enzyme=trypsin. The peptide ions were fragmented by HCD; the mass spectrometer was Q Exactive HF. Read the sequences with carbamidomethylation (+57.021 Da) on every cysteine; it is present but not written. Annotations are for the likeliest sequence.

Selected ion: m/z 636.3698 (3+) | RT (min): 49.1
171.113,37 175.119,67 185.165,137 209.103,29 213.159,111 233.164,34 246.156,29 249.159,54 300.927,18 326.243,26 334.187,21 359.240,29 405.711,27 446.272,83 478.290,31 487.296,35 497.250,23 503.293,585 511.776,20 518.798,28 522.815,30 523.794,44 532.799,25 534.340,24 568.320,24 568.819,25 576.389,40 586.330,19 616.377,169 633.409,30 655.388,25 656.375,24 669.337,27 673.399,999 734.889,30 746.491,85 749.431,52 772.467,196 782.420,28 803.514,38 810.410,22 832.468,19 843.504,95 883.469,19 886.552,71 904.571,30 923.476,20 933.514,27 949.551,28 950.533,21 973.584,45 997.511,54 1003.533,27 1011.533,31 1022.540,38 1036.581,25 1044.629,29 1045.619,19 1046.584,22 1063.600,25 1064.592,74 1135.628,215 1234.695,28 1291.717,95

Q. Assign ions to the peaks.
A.
m/z 171.113: int(GI)
m/z 175.119: y1
m/z 185.165: a2
m/z 213.159: b2
m/z 246.156: y2
m/z 326.243: b3
m/z 359.240: y3
m/z 446.272: y4
m/z 503.293: y5
m/z 523.794: b10-H2O²⁺
m/z 532.799: b10²⁺
m/z 568.320: b11²⁺
m/z 568.819: b11²⁺+i
m/z 576.389: b5
m/z 616.377: y6
m/z 633.409: b6
m/z 655.388: y7-H2O
m/z 656.375: y7-NH3
m/z 673.399: y7
m/z 734.889: y15²⁺
m/z 746.491: b7
m/z 772.467: y8
m/z 782.420: y16-H2O²⁺
m/z 803.514: b8
m/z 843.504: y9
m/z 886.552: b9-H2O
m/z 1003.533: y10
m/z 1046.584: b10-H2O
m/z 1064.592: b10
m/z 1135.628: b11
m/z 1234.695: b12
m/z 1291.717: b13

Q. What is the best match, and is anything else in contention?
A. VLIIHGIGTCAVGIGSLAR (confidence 99%)

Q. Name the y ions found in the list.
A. y1, y2, y3, y4, y5, y6, y7, y8, y9, y10 and y15.